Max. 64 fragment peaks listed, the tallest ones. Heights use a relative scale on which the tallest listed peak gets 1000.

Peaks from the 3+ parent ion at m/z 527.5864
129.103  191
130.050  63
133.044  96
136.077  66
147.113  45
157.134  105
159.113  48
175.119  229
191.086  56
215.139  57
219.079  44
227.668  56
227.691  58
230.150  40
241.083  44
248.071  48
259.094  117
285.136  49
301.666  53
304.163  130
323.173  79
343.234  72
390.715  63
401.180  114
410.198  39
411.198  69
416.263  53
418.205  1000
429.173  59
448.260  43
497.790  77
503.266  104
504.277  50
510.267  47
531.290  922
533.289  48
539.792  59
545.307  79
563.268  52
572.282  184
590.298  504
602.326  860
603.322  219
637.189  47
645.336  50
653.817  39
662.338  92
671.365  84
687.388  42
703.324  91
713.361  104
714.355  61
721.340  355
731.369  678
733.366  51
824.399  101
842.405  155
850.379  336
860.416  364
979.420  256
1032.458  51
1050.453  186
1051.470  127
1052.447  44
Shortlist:
1. KTLC[Carbamidomethyl]SMEEAINER: 99%
PTMs: carbamidomethylation on C4
Elemental formula: C63H109N19O24S2
Precursor error: +2.5 ppm
Bonds covered: 11 of 12
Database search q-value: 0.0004
From protein: Resistin (RETN, Q9HD89)
Location: 19-31
Observed mass: 1579.737 Da
Termini: one end was not made by the enzyme
Stretches of unproven order: K1-T2
Peak assignments:
  418.205 y3
  531.290 y4
  602.326 y5
  731.369 y6
  590.298 b5
  860.416 y7
  721.340 b6
  850.379 b7
  979.420 b8
  175.119 y1
  1050.453 b9
  572.282 b5-H2O
  842.405 y7-H2O
  304.163 y2
  259.094 EE internal
  401.180 y3-NH3
  713.361 y6-H2O
  503.266 b4
  133.044 imm. C(cam)
  703.324 b6-H2O
  343.234 b3
  215.139 TL internal
  191.086 SM-CO internal
  301.666 y5²⁺
  1032.458 b9-H2O
  248.071 C[Carbamidomethyl]S internal
  241.083 EE-H2O internal
  219.079 SM internal
  230.150 b2

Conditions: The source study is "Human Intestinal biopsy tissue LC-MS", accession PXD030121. Species of origin: Homo sapiens. Sample details: material: colon biopsy tissue; clinical group: severe ulcerative colitis; treatment: none (no infliximab history). Enzymatic digestion was performed using trypsin. The mass spectrometer used was Orbitrap Exploris 480, with HCD as the fragmentation method.